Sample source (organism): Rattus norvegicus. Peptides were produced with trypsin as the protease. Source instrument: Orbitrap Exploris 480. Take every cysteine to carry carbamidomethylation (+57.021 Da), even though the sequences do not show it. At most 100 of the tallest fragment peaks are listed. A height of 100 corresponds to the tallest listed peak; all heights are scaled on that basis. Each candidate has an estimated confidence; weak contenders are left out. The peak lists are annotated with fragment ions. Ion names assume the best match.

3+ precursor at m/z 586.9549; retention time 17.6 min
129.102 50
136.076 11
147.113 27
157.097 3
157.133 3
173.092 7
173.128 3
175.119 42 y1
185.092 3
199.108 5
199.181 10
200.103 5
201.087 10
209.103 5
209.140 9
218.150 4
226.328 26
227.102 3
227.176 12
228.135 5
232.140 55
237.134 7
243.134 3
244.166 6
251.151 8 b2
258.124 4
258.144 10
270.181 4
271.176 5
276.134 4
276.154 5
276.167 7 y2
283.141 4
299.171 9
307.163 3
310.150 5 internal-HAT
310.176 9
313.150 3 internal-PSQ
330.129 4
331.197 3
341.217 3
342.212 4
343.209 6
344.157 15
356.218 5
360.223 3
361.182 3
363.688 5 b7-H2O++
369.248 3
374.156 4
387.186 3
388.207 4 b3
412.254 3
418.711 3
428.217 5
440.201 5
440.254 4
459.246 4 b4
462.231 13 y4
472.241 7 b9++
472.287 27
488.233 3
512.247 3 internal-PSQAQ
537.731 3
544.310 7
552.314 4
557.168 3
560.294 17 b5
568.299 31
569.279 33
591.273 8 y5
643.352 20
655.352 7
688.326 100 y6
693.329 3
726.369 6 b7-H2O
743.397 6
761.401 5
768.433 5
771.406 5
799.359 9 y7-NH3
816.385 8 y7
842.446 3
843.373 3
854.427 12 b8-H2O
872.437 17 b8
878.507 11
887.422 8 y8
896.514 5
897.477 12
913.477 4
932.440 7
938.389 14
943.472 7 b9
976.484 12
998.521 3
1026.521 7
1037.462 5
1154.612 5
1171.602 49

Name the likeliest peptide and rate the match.
- IHHATPSQAQPEGETR, confident